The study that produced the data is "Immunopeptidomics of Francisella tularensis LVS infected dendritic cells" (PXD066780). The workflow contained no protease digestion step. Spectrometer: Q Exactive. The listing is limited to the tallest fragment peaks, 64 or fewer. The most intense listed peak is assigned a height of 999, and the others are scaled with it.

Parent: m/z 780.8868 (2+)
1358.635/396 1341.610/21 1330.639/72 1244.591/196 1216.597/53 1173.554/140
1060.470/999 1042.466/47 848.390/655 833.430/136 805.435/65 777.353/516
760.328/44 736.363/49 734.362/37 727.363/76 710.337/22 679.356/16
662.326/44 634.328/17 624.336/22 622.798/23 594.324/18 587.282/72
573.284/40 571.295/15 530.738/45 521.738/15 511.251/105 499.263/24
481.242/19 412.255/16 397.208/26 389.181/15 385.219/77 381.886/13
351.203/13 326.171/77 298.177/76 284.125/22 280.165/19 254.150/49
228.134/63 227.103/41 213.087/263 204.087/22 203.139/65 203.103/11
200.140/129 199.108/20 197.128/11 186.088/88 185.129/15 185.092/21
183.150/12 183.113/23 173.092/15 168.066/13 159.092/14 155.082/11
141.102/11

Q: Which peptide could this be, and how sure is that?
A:
* RLDNYDAPDIANIA - 0.99

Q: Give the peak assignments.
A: b9 = 1060.470; b7 = 848.390; b6 = 777.353; b12 = 1358.635; internal-PD = 213.087; b11 = 1244.591; b10 = 1173.554; internal-NI-CO = 200.140; internal-PDIAN = 511.251; internal-AN = 186.088; b3 = 385.219; internal-PDI = 326.171; b13-H2O²⁺ = 727.363; b10²⁺ = 587.282; a12 = 1330.639; y2 = 203.139; internal-NI = 228.134; a11 = 1216.597; b13²⁺ = 736.363; b9-H2O = 1042.466; b9²⁺ = 530.738; b5 = 662.326; b6-NH3 = 760.328; internal-APDI = 397.208; b4 = 499.263; b11²⁺ = 622.798; internal-DAP = 284.125; internal-PDIANI = 624.336; b12-NH3 = 1341.610; internal-PD-CO = 185.092; a5 = 634.328; internal-IANI = 412.255; y2-H2O = 185.129; b9-H2O²⁺ = 521.738

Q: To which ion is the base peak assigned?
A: The signal at m/z 1060.470 corresponds to b9, namely the first 9 residues (RLDNYDAPD), charge 1+.

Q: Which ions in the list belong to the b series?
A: b3, b4, b5, b6, b7, b9, b10, b11, b12 and b13.

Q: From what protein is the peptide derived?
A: Clathrin heavy chain 1 (Cltc, Q68FD5, Mus musculus), residues 1046 to 1059; the same sequence is also encoded elsewhere (other genes: 1).

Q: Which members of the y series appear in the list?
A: y2.